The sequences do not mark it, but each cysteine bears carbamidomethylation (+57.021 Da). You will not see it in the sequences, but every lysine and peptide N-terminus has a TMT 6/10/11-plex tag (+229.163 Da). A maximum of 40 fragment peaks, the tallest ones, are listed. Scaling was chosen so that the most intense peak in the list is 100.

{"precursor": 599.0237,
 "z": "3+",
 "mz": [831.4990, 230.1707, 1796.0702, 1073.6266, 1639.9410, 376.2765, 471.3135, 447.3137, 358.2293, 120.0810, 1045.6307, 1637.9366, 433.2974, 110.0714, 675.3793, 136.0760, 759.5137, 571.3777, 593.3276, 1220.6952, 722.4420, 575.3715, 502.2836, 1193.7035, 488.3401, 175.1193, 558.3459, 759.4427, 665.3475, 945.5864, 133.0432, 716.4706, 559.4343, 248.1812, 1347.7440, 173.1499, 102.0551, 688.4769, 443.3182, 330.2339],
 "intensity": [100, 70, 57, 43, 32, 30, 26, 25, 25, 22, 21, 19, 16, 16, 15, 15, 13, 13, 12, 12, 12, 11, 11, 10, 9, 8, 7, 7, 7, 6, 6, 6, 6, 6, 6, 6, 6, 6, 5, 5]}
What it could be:
1) KEDLEFQAK (0.99)
PTMs: only the fixed ones
Elemental formula: C73[13C]12H138N15[15N]3O23
Error: -0.2 ppm
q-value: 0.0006
Source protein: DNA repair protein complementing XP-C cells (XPC, Q01831)
Location: 620-628
Neutral mass: 1794.049 Da
Order not shown by the fragments: K1-E2, L4-E5
Explained peaks: imm(E) (102.0551) | imm(F) (120.0810) | whole tag (230.1707) | y1 (376.2765) | y2 (447.3137) | y3-NH3 (558.3459) | a1 (559.4343) | y3 (575.3715) | a2 (688.4769) | b2 (716.4706) | y4 (722.4420) | b3 (831.4990) | a5 (1045.6307) | b5 (1073.6266) | b6 (1220.6952)

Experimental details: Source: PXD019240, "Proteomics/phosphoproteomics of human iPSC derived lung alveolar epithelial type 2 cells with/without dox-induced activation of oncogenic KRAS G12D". Sampled organism(s): Homo sapiens. Sample details: strain: iPSC line with NKX2-1 GFP and SFTPC tdTomato reporters; material: iPSC-derived alveolar epithelial type 2 cells; genotype: doxycycline-inducible KRAS G12D in AAVS1; extract: whole proteome; tmt mix: doxycycline vs vehicle. The enzyme used for digestion was trypsin. Measurements were performed with Q Exactive HF-X as the instrument. Fragments with a clear isotope pattern were recalculated as singly charged ions.